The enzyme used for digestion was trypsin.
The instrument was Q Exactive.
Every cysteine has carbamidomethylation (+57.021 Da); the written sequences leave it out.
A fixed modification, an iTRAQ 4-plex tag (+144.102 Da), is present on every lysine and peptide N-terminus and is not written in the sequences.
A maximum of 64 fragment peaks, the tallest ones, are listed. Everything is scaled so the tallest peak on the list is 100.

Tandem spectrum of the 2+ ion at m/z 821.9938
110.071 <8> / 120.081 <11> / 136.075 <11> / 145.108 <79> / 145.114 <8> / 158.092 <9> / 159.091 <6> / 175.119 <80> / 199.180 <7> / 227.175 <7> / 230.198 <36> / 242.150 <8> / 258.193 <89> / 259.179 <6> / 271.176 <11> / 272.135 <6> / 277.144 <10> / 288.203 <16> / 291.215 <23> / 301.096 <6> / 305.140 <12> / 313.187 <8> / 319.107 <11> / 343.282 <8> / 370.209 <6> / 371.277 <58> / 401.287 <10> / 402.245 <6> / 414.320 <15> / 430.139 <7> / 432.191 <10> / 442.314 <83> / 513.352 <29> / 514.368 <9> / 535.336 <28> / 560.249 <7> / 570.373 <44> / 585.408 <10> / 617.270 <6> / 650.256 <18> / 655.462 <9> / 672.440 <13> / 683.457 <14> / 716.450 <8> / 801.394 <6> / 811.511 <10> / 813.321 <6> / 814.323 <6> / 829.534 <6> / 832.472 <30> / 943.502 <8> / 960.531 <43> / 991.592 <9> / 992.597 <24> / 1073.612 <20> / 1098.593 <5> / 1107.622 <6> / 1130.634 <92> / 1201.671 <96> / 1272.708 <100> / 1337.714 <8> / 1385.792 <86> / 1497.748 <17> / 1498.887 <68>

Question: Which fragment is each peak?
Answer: 145.108 -> whole tag, 158.092 -> y1-NH3, 175.119 -> y1, 199.180 -> internal LL-CO, 227.175 -> internal LL, 230.198 -> a1, 242.150 -> internal LQ, 258.193 -> b1, 271.176 -> y2-NH3, 288.203 -> y2, 301.096 -> internal CSA-H2O, 313.187 -> internal LAAG, 319.107 -> internal CSA, 343.282 -> a2, 370.209 -> internal AGLQ, 371.277 -> b2, 401.287 -> y3, 414.320 -> a3, 432.191 -> internal CSAL, 442.314 -> b3, 513.352 -> b4, 514.368 -> y4, 570.373 -> b5, 585.408 -> y5, 655.462 -> a6, 672.440 -> y6, 683.457 -> b6, 811.511 -> b7, 832.472 -> y7, 943.502 -> y8-NH3, 960.531 -> y8, 1073.612 -> y9, 1130.634 -> y10, 1201.671 -> y11, 1272.708 -> y12, 1385.792 -> y13

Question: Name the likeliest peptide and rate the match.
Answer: LLAAGLQCSALLLR
Conf.: 99%

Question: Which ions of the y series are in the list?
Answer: y1, y2, y3, y4, y5, y6, y7, y8, y9, y10, y11, y12 and y13.

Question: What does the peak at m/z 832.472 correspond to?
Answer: The signal at m/z 832.472 is annotated y7: the last 7 residues (CSALLLR), charge 1+.

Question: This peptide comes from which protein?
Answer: Cysteine sulfinic acid decarboxylase (Csad, Q9DBE0), residues 306 to 319.